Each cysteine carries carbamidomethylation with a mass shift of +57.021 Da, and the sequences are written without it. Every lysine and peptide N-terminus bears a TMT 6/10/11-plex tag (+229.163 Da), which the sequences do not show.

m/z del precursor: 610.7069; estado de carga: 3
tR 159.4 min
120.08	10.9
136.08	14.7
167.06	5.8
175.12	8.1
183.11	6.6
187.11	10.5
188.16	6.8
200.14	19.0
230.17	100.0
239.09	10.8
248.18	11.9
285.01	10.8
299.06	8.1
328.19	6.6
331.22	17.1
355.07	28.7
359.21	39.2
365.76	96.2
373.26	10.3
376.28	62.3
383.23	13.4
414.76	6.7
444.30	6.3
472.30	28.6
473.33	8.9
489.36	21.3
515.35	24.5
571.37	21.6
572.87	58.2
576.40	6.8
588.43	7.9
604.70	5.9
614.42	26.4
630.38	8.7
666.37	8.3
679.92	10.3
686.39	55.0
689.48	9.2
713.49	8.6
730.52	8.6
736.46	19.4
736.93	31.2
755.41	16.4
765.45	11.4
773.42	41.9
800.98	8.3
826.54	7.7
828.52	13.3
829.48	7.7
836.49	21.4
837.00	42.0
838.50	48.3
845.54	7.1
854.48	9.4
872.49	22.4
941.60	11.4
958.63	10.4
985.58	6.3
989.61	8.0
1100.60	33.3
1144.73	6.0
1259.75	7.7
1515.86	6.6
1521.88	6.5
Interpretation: ELVDSVLDVVRK
Est. probability: 99%
Chemical formula: C76[13C]8H146N18[15N]2O24
Error: -2.1 ppm
Matched intensity: 65%
Cleavages seen: 9 of 11
Cleavage: one end was not made by the enzyme
Order not shown by the fragments: V9-R11
Marked peaks:
120.08	10.9 = ?
136.08	14.7 = ?
167.06	5.8 = ?
175.12	8.1 = ?
183.11	6.6 = ?
187.11	10.5 = internal SV
188.16	6.8 = ?
200.14	19.0 = ?
230.17	100.0 = tag ion
239.09	10.8 = ?
248.18	11.9 = ?
285.01	10.8 = ?
299.06	8.1 = ?
328.19	6.6 = internal LVD
331.22	17.1 = a1
355.07	28.7 = ?
359.21	39.2 = b1
365.76	96.2 = y4²⁺
373.26	10.3 = ?
376.28	62.3 = y1
383.23	13.4 = ?
414.76	6.7 = y5-NH3²⁺
444.30	6.3 = a2
472.30	28.6 = b2
473.33	8.9 = ?
489.36	21.3 = ?
515.35	24.5 = y2-NH3
571.37	21.6 = b3
572.87	58.2 = y8²⁺
576.40	6.8 = ?
588.43	7.9 = ?
604.70	5.9 = parent-H2O³⁺
614.42	26.4 = y3-NH3
630.38	8.7 = y9²⁺
666.37	8.3 = ?
679.92	10.3 = y10²⁺
686.39	55.0 = b4
689.48	9.2 = ?
713.49	8.6 = y4-NH3
730.52	8.6 = y4
736.46	19.4 = y11²⁺
736.93	31.2 = ?
755.41	16.4 = b5-H2O
765.45	11.4 = ?
773.42	41.9 = b5
800.98	8.3 = ?
826.54	7.7 = ?
828.52	13.3 = y5-NH3
829.48	7.7 = ?
836.49	21.4 = ?
837.00	42.0 = ?
838.50	48.3 = ?
845.54	7.1 = y5
854.48	9.4 = b6-H2O
872.49	22.4 = b6
941.60	11.4 = y6-NH3
958.63	10.4 = y6
985.58	6.3 = b7
989.61	8.0 = ?
1100.60	33.3 = b8
1144.73	6.0 = y8
1259.75	7.7 = y9
1515.86	6.6 = ?
1521.88	6.5 = ?

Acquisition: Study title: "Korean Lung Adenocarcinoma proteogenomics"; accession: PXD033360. The sample under study is from Homo sapiens. Conditions of this sample: material: lung tissue; clinical group: never-smoker lung adenocarcinoma without EGFR or ALK alteration; extract: tryptic peptides, high-pH reversed-phase fraction, global proteome; fraction: 10. Protein cleavage by trypsin. The peptide ions were fragmented by HCD; the mass spectrometer was Q Exactive.